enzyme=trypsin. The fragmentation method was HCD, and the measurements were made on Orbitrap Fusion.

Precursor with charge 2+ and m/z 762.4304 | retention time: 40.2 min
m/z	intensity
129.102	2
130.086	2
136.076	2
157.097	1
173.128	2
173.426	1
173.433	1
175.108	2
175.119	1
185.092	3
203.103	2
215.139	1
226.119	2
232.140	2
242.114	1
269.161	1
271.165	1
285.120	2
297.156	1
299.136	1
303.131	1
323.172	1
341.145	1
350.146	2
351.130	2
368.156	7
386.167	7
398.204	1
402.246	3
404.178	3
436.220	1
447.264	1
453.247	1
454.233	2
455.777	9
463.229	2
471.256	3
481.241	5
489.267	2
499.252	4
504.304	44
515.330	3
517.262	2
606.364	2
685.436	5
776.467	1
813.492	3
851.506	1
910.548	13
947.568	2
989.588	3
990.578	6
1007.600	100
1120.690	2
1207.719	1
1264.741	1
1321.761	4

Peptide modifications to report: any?
The answer is no.

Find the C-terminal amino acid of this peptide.
The residue is arginine (R).

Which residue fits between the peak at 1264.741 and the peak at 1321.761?
The peaks are 57.020 apart, matching glycine (G) with residue mass 57.021.

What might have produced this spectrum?
TTGASVPPQGLLGLGR
Match probability: 99%

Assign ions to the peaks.
1007.600: y(10), 504.304: y(10)^2, 910.548: y(9), 455.777: y(9)^2, 990.578: y(10)-NH3, 685.436: y(7), 499.252: b(6)-H2O, 1321.761: y(14), 402.246: y(4), 185.092: b(2)-H2O, 515.330: y(5), 813.492: y(8), 203.103: b(2), 489.267: a(6), 175.108: a(2), 226.119: int PQ, 517.262: b(6), 232.140: y(2), 606.364: int PPQGLL, 447.264: y(9)-NH3^2, 175.119: y(1), 1264.741: y(13), 242.114: b(3)-H2O, 323.172: int PPQ

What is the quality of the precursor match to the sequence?
That is an error of -0.3 ppm, since the calculated m/z is 762.4306.